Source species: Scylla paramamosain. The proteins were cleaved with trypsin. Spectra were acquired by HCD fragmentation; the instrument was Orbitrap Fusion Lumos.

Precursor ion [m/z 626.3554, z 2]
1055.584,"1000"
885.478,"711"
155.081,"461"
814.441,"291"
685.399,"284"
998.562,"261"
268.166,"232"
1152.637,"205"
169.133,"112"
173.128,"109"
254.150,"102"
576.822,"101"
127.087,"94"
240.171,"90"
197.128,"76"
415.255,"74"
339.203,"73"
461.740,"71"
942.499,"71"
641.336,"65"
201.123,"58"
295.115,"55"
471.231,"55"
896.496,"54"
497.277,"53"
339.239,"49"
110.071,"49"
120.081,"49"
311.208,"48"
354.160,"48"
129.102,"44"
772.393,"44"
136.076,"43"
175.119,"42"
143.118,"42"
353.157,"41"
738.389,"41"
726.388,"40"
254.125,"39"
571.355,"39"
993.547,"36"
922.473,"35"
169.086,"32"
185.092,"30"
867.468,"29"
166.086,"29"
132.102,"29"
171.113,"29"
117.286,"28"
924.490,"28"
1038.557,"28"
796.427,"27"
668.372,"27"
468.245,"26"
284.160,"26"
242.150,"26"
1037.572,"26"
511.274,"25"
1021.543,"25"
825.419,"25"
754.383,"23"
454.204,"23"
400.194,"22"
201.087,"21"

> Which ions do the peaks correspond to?
  132.102 y1
  415.255 y4
  571.355 y5
  685.399 y6
  814.441 y7
  885.478 y8
  998.562 y9
  1055.584 y10
  1152.637 y11
  576.822 y11^2
  197.128 b2
  254.150 b3
  1021.543 b10
  511.274 b10^2
  668.372 y6-17
  796.427 y7-18
  867.468 y8-18
  1037.572 y10-18
  1038.557 y10-17
  169.133 a2
  993.547 a10
  127.087 int PG-28
  143.118 int GL-28
  155.081 int PG
  171.113 int GL
  185.092 int PS
  201.087 int AE
  242.150 int GLA
  268.166 int PGL
  284.160 int PSV
  339.203 int PGLA
  400.194 int ENR
  468.245 int PGLAE
  471.231 int AENR

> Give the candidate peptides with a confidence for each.
VPGLAENRPSVL [near certain, 99%]

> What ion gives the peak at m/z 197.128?
The signal at m/z 197.128 corresponds to b2, namely the first 2 residues (VP), charge 1+.